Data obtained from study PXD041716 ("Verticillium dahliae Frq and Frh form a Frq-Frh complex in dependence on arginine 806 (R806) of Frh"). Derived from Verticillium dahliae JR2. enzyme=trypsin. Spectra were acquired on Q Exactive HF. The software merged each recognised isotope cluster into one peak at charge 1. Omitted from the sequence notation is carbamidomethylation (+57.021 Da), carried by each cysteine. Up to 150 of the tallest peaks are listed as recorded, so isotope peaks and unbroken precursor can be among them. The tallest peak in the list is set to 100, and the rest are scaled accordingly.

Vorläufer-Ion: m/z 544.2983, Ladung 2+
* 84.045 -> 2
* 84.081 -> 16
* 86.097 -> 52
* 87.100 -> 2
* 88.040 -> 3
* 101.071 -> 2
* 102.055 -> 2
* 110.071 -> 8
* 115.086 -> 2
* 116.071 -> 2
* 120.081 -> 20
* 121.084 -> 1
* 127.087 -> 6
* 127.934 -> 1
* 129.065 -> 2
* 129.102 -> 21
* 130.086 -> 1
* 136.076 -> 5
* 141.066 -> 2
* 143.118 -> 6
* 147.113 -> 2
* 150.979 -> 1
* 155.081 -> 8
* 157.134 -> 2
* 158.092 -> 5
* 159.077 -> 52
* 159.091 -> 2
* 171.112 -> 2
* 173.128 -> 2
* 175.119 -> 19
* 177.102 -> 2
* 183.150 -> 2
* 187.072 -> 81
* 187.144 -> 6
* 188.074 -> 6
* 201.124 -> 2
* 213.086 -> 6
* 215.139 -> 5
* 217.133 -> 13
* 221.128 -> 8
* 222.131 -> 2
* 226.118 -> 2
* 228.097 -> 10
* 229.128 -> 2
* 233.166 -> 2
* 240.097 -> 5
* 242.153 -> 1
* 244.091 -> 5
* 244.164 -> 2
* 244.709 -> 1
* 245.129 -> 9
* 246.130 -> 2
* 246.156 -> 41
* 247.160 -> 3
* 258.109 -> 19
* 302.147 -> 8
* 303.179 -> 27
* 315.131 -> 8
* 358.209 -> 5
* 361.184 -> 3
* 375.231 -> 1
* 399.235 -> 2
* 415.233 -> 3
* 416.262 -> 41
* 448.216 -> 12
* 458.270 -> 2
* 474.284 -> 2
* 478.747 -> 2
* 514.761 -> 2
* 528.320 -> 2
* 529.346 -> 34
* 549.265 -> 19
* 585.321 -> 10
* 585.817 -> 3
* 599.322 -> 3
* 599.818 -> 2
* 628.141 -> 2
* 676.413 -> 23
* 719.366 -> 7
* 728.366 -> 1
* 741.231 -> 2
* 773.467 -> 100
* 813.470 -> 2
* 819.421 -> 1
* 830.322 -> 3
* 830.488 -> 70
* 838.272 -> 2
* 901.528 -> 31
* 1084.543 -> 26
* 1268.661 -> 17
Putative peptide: DAAGPFLLGAR
ID confidence: 99%
Mods: none | Monoisotopic mass: 1086.5822 Da | Cleavages seen: 9 of 10 | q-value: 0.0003
Ion assignments: L/I immonium 86.10 | L/I immonium 13C 87.10 | a1 88.04 | internal AG-CO 101.07 | F immonium 120.08 | F immonium 13C 121.08 | internal GP-CO 127.09 | internal AG 129.07 | internal LG-CO 143.12 | internal GP 155.08 | y1-NH3 158.09 | a2 159.08 | internal LG 171.11 | y1 175.12 | b2 187.07 | b2 13C 188.07 | internal PF-CO 217.13 | internal AGP 226.12 | y2-NH3 229.13 | b3-H2O 240.10 | internal PF 245.13 | internal PF 13C 246.13 | y2 246.16 | y2 13C 247.16 | b3 258.11 | y3 303.18 | b4 315.13 | y4-NH3 399.24 | internal GPFL 415.23 | y4 416.26 | internal PFLLG 528.32 | y5 529.35 | y6 676.41 | y7 773.47 | y8-NH3 813.47 | y8 830.49 | y9 901.53